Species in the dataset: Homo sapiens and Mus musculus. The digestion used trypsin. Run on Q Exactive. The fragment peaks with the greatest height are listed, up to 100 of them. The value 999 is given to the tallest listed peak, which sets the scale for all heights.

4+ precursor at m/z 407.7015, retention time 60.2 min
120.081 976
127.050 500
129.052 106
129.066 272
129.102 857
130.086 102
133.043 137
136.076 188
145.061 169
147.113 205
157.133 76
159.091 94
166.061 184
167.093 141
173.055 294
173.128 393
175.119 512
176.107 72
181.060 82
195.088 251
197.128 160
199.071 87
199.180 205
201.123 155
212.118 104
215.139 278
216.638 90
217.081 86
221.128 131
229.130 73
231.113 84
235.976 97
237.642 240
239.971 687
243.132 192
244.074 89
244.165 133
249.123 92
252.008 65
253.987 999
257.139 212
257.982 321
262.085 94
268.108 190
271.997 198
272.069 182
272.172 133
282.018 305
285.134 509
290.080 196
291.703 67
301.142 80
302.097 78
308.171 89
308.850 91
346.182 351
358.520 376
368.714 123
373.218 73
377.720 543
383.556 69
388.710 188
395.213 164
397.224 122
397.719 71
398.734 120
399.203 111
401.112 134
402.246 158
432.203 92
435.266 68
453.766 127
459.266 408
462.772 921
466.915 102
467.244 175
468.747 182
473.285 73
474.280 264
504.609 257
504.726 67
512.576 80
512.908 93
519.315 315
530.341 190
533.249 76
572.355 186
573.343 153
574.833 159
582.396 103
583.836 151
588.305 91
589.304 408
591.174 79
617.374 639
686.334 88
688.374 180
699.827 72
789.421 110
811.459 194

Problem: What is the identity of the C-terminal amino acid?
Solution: Arginine [R].

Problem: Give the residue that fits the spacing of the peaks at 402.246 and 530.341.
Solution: Spacing 128.095 -> lysine (K), residue mass 128.095.

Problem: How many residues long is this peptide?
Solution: Length: 14 residues.

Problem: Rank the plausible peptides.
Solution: GDEC(+57.02)ELLGHSKNIR
ID confidence: almost certain

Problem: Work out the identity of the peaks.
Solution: 175.119 is y1; 402.246 is y3; 530.341 is y4; 617.374 is y5; 377.720 is y6++; 811.459 is y7; 462.772 is y8++; 308.850 is y8+++; 519.315 is y9++; 583.836 is y10++; 173.055 is b2; 302.097 is b3; 591.174 is b5; 368.714 is y6-H2O++; 397.224 is y7-H2O++; 397.719 is y7-NH3++; 453.766 is y8-H2O++; 574.833 is y10-H2O++; 145.061 is a2; 308.171 is internal-LGH; 133.043 is immonium C(cam)

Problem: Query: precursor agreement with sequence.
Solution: Computed m/z 407.7019, giving -0.9 ppm error.

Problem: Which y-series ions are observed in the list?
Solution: y1, y3, y4, y5, y6, y7, y8, y9 and y10.